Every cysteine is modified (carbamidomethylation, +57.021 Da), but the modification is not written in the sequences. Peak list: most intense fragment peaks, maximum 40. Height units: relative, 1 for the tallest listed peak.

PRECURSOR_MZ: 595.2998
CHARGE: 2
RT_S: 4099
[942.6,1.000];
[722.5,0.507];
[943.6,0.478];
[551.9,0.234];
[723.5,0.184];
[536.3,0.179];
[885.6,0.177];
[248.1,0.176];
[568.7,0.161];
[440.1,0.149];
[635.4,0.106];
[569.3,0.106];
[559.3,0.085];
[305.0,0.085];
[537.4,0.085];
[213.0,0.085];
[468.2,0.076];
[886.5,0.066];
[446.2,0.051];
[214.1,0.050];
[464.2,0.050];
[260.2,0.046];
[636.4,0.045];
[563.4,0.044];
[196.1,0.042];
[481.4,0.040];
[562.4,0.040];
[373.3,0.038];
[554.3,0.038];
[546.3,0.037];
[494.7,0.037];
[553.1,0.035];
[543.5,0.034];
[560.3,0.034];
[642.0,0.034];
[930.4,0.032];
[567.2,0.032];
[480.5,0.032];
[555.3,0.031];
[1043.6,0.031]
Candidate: SCGYSVYILK (99%)
Modifications: only the fixed ones
Explained intensity: 76%
Source protein: CTP synthase (glutamine hydrolyzing) (pyrG, Q601V1)
Residues: 30-39
Organism: Mesomycoplasma hyopneumoniae
Residues whose order the peaks leave open: none
Fragment annotation: 260.2: y2, 373.3: y3, 536.3: y4, 635.4: y5, 722.5: y6, 885.6: y7, 942.6: y8, 551.9: y9(2+), 248.1: b2, 305.0: b3, 468.2: b4, 930.4: b8, 1043.6: b9, 440.1: a4, 537.4: y4 M+1, 723.5: y6 M+1, 886.5: y7 M+1, 943.6: y8 M+1

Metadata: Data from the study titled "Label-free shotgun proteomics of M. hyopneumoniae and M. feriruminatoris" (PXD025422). The study covers Mesomycoplasma hyopneumoniae 232 and Mycoplasma feriruminatoris. Sample details: strain: 232; material: cells; medium: Hayflick medium without glucose with 0.5% sodium pyruvate; time: 48 h growth. Protein cleavage by trypsin. Fragmentation by CID; spectra measured on LTQ Orbitrap Velos. Fragment tolerance: 0.5 m/z.